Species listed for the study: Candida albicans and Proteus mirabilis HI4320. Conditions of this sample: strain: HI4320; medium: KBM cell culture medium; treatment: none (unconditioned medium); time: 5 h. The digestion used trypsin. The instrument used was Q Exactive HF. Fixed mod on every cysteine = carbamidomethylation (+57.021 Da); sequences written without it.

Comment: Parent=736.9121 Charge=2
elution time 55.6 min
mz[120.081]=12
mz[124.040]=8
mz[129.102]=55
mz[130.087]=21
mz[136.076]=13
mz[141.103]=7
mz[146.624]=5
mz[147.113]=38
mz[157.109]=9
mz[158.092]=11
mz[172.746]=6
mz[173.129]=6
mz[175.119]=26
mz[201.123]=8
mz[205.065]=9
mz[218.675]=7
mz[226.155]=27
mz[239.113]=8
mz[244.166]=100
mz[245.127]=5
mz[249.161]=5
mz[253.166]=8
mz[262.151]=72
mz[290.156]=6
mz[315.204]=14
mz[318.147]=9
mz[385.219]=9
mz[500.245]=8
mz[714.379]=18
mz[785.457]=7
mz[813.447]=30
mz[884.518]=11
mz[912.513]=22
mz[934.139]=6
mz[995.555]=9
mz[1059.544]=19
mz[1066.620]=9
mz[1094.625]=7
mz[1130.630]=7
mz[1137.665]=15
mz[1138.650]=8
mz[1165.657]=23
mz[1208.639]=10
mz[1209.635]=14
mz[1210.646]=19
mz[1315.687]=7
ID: IRDDITVVM(+15.99)VAPK (99%)
Mods: oxidation on M9
Chemical formula: C64H113N17O20S
Precursor mass error: +1.9 ppm
Matched intensity: 58%
Bonds covered: 9 of 12
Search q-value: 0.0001
Species: Proteus mirabilis
Neutral mass: 1471.810 Da
Order taken from the database: I1-D3, I5-T6
Peak identities:
mz[120.081]=12 (unknown)
mz[124.040]=8 (unknown)
mz[129.102]=55 (y1-18)
mz[130.087]=21 (y1-17)
mz[136.076]=13 (unknown)
mz[141.103]=7 (unknown)
mz[146.624]=5 (unknown)
mz[147.113]=38 (y1)
mz[157.109]=9 (unknown)
mz[158.092]=11 (unknown)
mz[172.746]=6 (unknown)
mz[173.129]=6 (unknown)
mz[175.119]=26 (unknown)
mz[201.123]=8 (unknown)
mz[205.065]=9 (unknown)
mz[218.675]=7 (unknown)
mz[226.155]=27 (y2-18)
mz[239.113]=8 (unknown)
mz[244.166]=100 (y2)
mz[245.127]=5 (unknown)
mz[249.161]=5 (unknown)
mz[253.166]=8 (b2-17)
mz[262.151]=72 (unknown)
mz[290.156]=6 (unknown)
mz[315.204]=14 (y3)
mz[318.147]=9 (int M(+15.99)VA)
mz[385.219]=9 (b3)
mz[500.245]=8 (b4)
mz[714.379]=18 (b6)
mz[785.457]=7 (a7)
mz[813.447]=30 (b7)
mz[884.518]=11 (a8)
mz[912.513]=22 (b8)
mz[934.139]=6 (unknown)
mz[995.555]=9 (b9-64)
mz[1059.544]=19 (b9)
mz[1066.620]=9 (unknown)
mz[1094.625]=7 (b10-64)
mz[1130.630]=7 (unknown)
mz[1137.665]=15 (unknown)
mz[1138.650]=8 (unknown)
mz[1165.657]=23 (b11-64)
mz[1208.639]=10 (unknown)
mz[1209.635]=14 (unknown)
mz[1210.646]=19 (unknown)
mz[1315.687]=7 (unknown)